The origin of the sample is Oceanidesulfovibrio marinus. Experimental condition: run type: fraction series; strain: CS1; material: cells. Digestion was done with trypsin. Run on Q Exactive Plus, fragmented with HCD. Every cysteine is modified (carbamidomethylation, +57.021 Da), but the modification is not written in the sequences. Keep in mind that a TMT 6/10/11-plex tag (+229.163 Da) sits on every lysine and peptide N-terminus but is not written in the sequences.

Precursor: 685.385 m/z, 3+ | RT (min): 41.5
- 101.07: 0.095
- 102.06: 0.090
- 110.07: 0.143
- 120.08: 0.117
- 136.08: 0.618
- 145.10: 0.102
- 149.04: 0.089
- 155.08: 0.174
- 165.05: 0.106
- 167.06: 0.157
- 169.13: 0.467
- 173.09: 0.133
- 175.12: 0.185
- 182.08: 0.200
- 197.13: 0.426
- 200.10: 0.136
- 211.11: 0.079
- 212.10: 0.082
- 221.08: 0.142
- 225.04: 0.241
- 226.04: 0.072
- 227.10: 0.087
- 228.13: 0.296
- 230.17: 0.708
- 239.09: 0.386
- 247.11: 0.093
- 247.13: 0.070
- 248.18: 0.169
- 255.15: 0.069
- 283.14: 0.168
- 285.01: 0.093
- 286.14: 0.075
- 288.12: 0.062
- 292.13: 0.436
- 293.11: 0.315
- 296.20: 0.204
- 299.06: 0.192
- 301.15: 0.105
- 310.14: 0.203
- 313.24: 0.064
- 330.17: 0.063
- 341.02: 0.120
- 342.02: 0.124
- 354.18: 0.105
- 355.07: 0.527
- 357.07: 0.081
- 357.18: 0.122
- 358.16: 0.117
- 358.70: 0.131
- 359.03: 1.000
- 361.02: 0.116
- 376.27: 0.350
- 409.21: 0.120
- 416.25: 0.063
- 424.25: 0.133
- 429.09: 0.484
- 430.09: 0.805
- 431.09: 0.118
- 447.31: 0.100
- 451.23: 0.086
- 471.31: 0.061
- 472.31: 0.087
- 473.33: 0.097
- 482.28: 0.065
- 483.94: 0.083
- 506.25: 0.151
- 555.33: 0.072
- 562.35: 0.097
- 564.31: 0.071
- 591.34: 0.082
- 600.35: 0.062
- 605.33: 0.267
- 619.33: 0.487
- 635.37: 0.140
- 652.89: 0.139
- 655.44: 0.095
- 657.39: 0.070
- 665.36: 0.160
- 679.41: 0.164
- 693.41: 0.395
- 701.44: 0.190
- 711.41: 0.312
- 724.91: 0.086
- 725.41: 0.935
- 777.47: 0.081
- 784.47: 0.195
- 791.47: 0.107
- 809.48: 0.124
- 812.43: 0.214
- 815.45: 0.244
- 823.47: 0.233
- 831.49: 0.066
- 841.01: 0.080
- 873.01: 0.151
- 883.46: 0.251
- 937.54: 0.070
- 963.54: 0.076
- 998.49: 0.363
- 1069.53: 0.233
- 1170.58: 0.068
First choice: EM[+15.9949]LPVYNKPVVQY (0.99)
Modifications: oxidation on M2 | Monoisotopic mass: 2053.1324 Da | Cleavages seen: 7 of 12 | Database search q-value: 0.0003 | Termini: one end was not made by the enzyme | Stretches of unproven order: E1-M2, P4-V5, Y6-K8, P9-V10
Marked peaks: 101.07: immonium Q, 102.06: immonium E, 136.08: immonium Y, 182.08: y1, 230.17: intact tag, 292.13: y2-H2O, 293.11: y2-NH3, 296.20: internal PVV, 310.14: y2, 409.21: y3, 424.25: internal PVVQ, 506.25: b2, 555.33: b3-CH4SO, 591.34: a3, 605.33: y5, 619.33: b3, 635.37: internal YNK, 725.41: b8++, 815.45: b5, 823.47: b10++, 831.49: internal PVYNK, 873.01: b11++